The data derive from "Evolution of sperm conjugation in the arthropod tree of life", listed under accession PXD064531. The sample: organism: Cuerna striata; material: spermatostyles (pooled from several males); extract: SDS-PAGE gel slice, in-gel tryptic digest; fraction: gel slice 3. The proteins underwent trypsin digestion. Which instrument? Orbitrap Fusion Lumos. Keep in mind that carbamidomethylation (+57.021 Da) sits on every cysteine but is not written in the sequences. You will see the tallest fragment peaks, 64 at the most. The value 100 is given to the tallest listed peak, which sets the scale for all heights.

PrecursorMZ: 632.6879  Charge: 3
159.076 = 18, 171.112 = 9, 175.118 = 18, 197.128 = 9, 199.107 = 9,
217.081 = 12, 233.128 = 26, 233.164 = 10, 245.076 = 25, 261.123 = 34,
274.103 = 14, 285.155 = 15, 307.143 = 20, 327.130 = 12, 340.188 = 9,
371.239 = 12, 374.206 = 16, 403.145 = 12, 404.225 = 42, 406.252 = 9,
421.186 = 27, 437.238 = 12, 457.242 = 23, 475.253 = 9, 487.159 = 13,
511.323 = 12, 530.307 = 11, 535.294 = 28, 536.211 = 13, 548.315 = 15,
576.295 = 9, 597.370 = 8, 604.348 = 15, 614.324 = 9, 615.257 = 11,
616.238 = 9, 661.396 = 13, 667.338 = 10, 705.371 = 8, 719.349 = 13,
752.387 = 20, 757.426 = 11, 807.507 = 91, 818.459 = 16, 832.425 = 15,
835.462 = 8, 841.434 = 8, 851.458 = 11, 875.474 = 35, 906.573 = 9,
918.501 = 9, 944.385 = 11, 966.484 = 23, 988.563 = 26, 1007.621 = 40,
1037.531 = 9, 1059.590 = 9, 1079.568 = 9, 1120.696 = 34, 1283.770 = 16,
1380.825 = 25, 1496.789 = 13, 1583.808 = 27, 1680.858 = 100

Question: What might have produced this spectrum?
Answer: SADELPYLTVPLHTVIK
Certainty: almost certain

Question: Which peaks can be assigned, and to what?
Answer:
807.51,y7
1007.62,y9
875.47,b16^2
1120.70,y10
1380.83,y12
159.08,b2
1283.77,y11
374.21,int. LPY
548.32,int. PLHTV
274.10,b3
403.15,b4
906.57,y8
475.25,int. PYLT
340.19,int. ELP
597.37,y5

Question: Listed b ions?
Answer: b2, b3, b4 and b16.

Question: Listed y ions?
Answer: y5, y7, y8, y9, y10, y11 and y12.

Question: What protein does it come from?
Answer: Uncharacterized protein (g.42253, A0A1B6GII0, Cuerna arida), residues 96 to 112.

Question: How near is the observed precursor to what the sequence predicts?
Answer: The error is +0.8 ppm relative to the theoretical m/z of 632.6874.